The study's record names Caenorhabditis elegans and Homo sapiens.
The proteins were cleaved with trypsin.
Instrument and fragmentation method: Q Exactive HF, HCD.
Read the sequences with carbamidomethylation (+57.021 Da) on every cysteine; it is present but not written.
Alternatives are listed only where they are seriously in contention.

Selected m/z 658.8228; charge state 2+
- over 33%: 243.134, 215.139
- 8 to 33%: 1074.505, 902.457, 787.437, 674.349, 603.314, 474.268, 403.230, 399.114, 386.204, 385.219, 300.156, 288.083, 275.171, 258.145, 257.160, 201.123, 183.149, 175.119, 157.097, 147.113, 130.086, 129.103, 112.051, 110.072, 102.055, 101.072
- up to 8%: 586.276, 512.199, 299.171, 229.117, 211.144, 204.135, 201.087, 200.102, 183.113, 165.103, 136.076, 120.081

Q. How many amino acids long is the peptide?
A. The peptide has 12 residues.

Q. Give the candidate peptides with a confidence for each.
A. LEGDDLAEAQQK, probability 0.99

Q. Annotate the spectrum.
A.
215.139,a2
243.134,b2
674.349,y6
1074.505,y10
474.268,y4
147.113,y1
129.103,y1-H2O
603.314,y5
102.055,immonium E
258.145,y2-NH3
275.171,y2
386.204,y3-NH3
787.437,y7
130.086,y1-NH3
385.219,y3-H2O
300.156,b3
403.230,y3
902.457,y8
288.083,GDD internal
257.160,y2-H2O
101.072,immonium Q
201.123,DL-CO internal
512.199,b5-H2O
229.117,DL internal
201.087,AE internal
200.102,AQ internal

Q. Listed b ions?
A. b2 and b3.